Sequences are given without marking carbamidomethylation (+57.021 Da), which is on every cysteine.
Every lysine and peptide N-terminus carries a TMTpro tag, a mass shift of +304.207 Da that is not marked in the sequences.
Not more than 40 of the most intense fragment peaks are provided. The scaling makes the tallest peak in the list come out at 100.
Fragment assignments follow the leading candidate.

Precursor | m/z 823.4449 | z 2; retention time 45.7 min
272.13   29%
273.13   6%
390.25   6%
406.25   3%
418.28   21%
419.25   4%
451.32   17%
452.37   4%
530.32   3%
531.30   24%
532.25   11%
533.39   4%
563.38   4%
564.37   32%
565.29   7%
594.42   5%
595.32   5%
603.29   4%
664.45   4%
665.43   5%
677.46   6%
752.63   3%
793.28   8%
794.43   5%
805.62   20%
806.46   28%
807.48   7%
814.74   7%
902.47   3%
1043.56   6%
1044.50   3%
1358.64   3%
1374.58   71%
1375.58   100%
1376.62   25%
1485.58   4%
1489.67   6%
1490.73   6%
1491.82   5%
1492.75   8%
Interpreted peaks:
y2	272.13
a1	390.25
b1	418.28
b1 iso1	419.25
b11	1374.58
Best match: LNAGLQAASEDPR
Assignment confidence: fairly high
Alternative assignments: nothing close
Modified residues: only the fixed ones
Chemical formula: C63[13C]7H117N19[15N]2O24
Mass error: -0.2 ppm
Intensity explained: 25%
Bond coverage: 2 of 12
Organism: Homo sapiens

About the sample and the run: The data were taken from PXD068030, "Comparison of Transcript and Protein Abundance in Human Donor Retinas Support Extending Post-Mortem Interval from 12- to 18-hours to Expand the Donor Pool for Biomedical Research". The sample analysed here came from Homo sapiens. The protease here was trypsin. Note that the data were acquired on Orbitrap Eclipse with CID fragmentation. The fragment scans are low resolution (about ±0.5 m/z).